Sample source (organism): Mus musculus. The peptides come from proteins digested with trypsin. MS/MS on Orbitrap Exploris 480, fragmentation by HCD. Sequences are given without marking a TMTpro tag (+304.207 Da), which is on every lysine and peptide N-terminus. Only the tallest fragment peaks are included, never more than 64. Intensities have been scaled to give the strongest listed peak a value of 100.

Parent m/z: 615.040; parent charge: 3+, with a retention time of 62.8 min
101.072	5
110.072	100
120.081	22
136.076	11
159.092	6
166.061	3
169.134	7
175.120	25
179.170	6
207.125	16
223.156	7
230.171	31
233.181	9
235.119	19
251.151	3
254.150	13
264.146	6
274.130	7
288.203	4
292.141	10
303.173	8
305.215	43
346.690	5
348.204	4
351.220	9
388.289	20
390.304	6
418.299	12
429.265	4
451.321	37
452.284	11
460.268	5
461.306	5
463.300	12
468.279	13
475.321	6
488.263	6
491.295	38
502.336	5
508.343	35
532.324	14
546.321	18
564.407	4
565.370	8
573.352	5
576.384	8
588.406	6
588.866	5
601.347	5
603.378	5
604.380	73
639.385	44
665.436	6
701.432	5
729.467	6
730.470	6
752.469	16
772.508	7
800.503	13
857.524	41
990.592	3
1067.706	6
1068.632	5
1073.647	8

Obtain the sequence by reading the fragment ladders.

For the precursor at m/z 615.040 in charge state 3+, the neutral mass is 1842.098 Da.

y ions in order from the C-terminus, measured from water plus a proton (19.018):
y1 451.321: +432.303 = K(+304.21)
y2 508.343: +57.022 = G
y3 639.385: +131.042 = M
y4 752.469: +113.084 = L/I
Subtracting the last y ion from MH+: 1090.64 = a gap that this step does not resolve

Here is the b series, read from the N-terminus and starting from a proton (1.007):
b1 491.295: +490.288 = W with the terminal +304.21
b2 604.380: +113.085 = L/I
b3 701.432: +97.052 = P
b4 800.503: +99.071 = V
b5 857.524: +57.021 = G

Across the two ladders, b 857.524 to the complement of y 752.469: 234.12 = perhaps A + Y, or F + S, or H + P (order unknown)

What the steps support is WLPVG[234.12]LMGK; they leave the rest open. L = Leu or Ile.

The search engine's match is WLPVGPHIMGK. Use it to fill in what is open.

Gap 234.12 -> PH (234.112)
The peptide's calculated mass is 1842.084 Da.

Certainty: 99%
Fragment ions:
110.072	imm(H)
159.092	imm(W)
207.125	internal PH-CO
223.156	internal HI-CO
235.119	internal PH
251.151	internal HI
254.150	internal PVG
292.141	internal GPH
305.215	whole tag
348.204	internal PHI
451.321	y1
463.300	a1
488.263	internal PVGPH
491.295	b1
508.343	y2
546.321	b7^2
576.384	a2
601.347	internal PVGPHI
604.380	b2
639.385	y3
701.432	b3
752.469	y4
772.508	a4
800.503	b4
857.524	b5